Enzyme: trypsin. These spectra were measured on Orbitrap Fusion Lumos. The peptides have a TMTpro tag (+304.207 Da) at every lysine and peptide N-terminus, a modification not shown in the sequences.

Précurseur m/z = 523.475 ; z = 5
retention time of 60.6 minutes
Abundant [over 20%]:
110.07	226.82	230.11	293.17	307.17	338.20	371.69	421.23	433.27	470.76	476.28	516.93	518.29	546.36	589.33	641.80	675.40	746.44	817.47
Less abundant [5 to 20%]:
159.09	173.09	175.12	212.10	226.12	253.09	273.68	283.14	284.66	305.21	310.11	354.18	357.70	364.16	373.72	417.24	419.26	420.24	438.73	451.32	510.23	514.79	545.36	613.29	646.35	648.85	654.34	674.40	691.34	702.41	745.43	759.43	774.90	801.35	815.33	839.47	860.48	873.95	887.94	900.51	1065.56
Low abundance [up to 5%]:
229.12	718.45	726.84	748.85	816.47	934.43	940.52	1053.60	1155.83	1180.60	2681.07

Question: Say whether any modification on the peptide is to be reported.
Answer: No modification to report.

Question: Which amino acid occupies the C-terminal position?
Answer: R, arginine.

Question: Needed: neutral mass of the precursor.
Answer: The neutral mass is 2612.339 Da, from (m/z − 1.00728) × 5.

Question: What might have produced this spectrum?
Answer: NGHEVVLWGHDPEHIATLER
Certainty: firm, 99%

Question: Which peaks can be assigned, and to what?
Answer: 110.07 is immonium H; 159.09 is immonium W; 175.12 is y1; 305.21 is intact tag; 307.17 is b3++; 310.11 is GHD internal; 364.16 is PEH internal; 371.69 is b4++; 417.24 is y3; 419.26 is b1; 420.24 is y7++; 421.23 is b5++; 470.76 is b6++; 476.28 is b2; 516.93 is b11+++; 518.29 is y4; 589.33 is y5; 648.85 is b9++; 702.41 is y6; 774.90 is b11++; 839.47 is y7; 887.94 is b13++; 940.52 is b6; 1053.60 is b7; 1065.56 is y9; 1180.60 is y10

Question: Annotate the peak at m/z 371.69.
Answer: The ion at m/z 371.69 is b4++, corresponding to the first 4 residues (NGHE), charge 2+.

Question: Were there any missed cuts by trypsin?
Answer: None present.

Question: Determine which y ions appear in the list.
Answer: y1, y3, y4, y5, y6, y7, y9 and y10.